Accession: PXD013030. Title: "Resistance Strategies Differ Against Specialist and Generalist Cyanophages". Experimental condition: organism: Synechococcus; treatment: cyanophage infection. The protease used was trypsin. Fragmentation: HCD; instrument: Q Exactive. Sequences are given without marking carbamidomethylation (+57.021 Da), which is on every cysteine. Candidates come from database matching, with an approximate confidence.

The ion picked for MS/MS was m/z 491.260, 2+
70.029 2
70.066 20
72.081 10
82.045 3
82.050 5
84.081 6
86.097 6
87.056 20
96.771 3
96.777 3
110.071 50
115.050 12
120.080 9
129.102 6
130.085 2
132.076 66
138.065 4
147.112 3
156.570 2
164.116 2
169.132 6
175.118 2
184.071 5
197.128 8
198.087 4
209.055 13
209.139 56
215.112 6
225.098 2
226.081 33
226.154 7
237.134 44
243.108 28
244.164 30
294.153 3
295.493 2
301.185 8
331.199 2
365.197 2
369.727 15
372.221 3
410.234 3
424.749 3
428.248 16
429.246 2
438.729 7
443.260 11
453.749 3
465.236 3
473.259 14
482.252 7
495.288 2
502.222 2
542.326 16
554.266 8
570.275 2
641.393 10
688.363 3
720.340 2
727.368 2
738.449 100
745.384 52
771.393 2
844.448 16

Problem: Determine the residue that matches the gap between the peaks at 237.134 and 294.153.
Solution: Delta = 57.019; match: glycine (G) (residue mass 57.021).

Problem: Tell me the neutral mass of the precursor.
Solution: That works out to 980.505 Da: (m/z − 1.00728) × 2.

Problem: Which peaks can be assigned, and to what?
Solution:
147.11 → y1
244.16 → y2
331.20 → y3
428.25 → y4
688.36 → y6
745.38 → y7
844.45 → y8
237.13 → b2
294.15 → b3
554.27 → b5
129.10 → y1-18
130.09 → y1-17
226.15 → y2-18
410.23 → y4-18
727.37 → y7-18
720.34 → b7-18
209.14 → a2
482.25 → precursor-18^2+
70.07 → immonium P
72.08 → immonium V
84.08 → immonium K-17
110.07 → immonium H

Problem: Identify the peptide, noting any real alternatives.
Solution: HVGPYPSPK (99%)

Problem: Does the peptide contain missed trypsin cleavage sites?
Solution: Count: 0.

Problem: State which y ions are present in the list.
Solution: y1, y2, y3, y4, y6, y7 and y8.

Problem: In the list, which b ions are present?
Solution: b2, b3 and b5.

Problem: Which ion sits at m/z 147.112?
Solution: What appears at m/z 147.112 is y1, namely the last residue (K), charge 1+.